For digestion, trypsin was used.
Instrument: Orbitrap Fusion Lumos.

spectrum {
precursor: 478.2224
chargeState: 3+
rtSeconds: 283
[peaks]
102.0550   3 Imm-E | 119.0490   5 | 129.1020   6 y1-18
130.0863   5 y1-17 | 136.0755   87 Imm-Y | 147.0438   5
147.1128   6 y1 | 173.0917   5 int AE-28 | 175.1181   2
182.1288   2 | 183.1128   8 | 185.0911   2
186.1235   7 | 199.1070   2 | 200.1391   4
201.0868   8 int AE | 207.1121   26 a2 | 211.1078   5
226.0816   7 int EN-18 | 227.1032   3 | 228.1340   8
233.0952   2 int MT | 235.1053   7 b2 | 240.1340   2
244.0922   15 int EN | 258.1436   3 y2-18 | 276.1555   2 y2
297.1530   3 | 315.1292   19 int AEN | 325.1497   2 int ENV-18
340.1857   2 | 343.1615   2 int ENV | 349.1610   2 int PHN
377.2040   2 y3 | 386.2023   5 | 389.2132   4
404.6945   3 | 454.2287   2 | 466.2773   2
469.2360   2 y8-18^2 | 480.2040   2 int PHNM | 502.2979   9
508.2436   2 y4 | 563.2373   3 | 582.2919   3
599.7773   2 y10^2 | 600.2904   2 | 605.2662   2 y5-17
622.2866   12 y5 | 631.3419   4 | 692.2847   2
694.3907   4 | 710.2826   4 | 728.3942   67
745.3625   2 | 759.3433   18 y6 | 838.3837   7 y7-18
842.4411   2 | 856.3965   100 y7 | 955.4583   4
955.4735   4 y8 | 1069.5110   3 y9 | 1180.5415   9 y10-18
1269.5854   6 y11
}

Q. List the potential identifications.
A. YAENVPHNMTEK, high
Apparently also in the isolation window: INPELNQK/2 at m/z 478.26, with 228.1340: b2, 389.2132: y3, 454.2287: b4, 502.2979: y4, 631.3419: y5, 728.3942: y6, 842.4411: y7